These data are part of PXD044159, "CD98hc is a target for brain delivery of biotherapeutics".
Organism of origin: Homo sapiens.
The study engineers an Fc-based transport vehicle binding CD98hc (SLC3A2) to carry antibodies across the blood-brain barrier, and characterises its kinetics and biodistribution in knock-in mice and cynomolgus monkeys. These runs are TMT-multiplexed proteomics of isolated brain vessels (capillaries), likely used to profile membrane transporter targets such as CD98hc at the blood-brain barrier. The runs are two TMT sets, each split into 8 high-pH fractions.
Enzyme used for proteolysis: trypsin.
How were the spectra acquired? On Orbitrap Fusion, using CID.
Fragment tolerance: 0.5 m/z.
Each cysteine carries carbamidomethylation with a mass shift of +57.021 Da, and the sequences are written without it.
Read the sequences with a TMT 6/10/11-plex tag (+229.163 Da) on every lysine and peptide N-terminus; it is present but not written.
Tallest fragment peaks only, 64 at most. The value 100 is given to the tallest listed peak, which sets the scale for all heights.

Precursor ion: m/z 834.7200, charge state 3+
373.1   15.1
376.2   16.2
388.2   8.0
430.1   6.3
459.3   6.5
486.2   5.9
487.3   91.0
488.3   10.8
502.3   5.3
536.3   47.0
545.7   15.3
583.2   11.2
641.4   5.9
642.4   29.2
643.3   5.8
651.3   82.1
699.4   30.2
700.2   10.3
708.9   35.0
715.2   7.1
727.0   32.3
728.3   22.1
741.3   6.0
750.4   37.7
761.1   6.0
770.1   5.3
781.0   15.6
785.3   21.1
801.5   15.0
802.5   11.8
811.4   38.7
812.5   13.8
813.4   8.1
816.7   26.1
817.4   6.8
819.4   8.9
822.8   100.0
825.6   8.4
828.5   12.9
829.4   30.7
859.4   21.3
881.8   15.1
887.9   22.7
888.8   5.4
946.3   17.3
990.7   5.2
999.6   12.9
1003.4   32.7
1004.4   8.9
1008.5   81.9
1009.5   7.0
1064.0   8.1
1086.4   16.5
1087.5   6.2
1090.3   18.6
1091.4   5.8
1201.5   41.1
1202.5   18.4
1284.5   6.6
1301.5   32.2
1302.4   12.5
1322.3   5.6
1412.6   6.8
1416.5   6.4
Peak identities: y1 (376.2) | y2 (536.3) | y3 (699.4) | y4 (859.4) | y4²⁺ (430.1) | y5 (946.3) | y6 (1003.4) | y6²⁺ (502.3) | y7 (1090.3) | y7²⁺ (545.7) | y9 (1301.5) | y9²⁺ (651.3) | y10 (1416.5) | y10²⁺ (708.9) | y13²⁺ (887.9) | y16²⁺ (1008.5) | b2 (388.2) | b3 (487.3) | b5 (641.4) | b6 (728.3) | b7 (829.4) | b9 (1086.4) | b10 (1201.5) | b12 (1412.6) | b13²⁺ (750.4) | b15²⁺ (822.8) | b18²⁺ (1064.0) | y9-NH3 (1284.5) | y9-H2O²⁺ (642.4) | y12-H2O²⁺ (828.5) | y16-H2O²⁺ (999.6) | b7-H2O (811.4) | b13-H2O²⁺ (741.3) | a3 (459.3) | b3+i (488.3) | y3+i (700.2) | b7-H2O+i (812.5) | y6+i (1004.4) | b9+i (1087.5) | y7+i (1091.4) | b10+i (1202.5) | y9+i (1302.4)
Peptide candidates:
1) GTVPGSTPCDPNSGSCYCK | 99%
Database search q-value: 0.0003
Protein: Laminin subunit beta-2 (LAMB2, P55268)
Observed mass: 2501.138 Da